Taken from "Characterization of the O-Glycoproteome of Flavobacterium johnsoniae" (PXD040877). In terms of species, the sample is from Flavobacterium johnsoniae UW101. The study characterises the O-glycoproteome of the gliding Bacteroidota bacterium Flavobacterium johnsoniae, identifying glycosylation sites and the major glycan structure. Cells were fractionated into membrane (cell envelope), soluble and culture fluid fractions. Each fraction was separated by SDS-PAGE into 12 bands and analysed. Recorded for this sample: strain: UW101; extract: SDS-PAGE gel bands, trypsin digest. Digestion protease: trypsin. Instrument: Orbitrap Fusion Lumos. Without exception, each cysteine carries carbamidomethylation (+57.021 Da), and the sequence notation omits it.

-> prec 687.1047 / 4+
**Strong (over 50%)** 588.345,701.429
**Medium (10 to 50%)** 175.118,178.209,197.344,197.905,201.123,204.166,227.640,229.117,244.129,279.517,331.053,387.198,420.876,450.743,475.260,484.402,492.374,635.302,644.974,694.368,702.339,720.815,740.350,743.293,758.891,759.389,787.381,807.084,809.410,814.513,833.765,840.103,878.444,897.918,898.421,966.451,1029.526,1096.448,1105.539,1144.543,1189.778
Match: LDVTDKDNKVTEYSADHIIIATGAR
Reliability: almost certain, 99%
PTMs: none | Calculated mass: 2744.3981 Da | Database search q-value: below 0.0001 | From protein: Dihydrolipoyl dehydrogenase (Fjoh_4676, A5FAU2) | Residues: 120-144 | Organism: Flavobacterium johnsoniae | Observed mass: 2744.390 Da | Stretches of unproven order: L1-D2, V3-D7, N8-K9, Y13-D16, A21-A24
Matched peaks:
* 175.118 = y1
* 201.123 = a2
* 229.117 = b2
* 244.129 = internal DK
* 387.198 = y4-NH3
* 475.260 = y5
* 588.345 = y6
* 694.368 = y13 2+
* 701.429 = y7
* 758.891 = y14 2+
* 759.389 = a7
* 787.381 = b7
* 809.410 = y15 2+
* 814.513 = y8
* 897.918 = b16 2+
* 898.421 = b16 2+ isotope
* 966.451 = b17 2+
* 1029.526 = b9